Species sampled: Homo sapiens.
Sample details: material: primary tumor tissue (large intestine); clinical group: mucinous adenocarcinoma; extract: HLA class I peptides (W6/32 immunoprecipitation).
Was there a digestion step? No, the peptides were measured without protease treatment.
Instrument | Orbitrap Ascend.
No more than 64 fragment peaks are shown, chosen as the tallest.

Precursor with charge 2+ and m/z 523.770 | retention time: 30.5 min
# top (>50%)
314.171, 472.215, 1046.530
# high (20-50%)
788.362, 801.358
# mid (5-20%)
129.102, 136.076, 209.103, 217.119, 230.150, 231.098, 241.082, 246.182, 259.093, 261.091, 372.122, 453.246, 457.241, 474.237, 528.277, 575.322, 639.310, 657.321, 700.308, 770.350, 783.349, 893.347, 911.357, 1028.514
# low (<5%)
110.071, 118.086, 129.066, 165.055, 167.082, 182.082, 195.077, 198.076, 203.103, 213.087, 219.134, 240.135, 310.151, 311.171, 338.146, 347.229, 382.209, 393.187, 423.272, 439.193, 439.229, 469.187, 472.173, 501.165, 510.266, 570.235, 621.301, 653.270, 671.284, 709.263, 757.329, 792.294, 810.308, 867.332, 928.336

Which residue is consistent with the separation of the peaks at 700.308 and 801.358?
The spacing of 101.050 matches threonine (T), whose residue mass is 101.048.

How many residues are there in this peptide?
Length: 9 residues.

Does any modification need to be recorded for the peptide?
No, nothing to report.

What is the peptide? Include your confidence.
READPMTKV
Assignment confidence: 99%

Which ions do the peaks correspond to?
1046.530 -> p+; 472.215 -> b4+; 801.358 -> b7+; 700.308 -> b6+; 575.322 -> y5+; 246.182 -> y2+; 783.349 -> b7-H2O+; 118.086 -> y1+; 347.229 -> y3+
Further peaks fit a co-eluting peptide: EEMEAHTTV [z=2] - 219.134 -> y2+; 259.093 -> b2+; 457.241 -> y4+; 528.277 -> y5+; 657.321 -> y6+; 788.362 -> y7+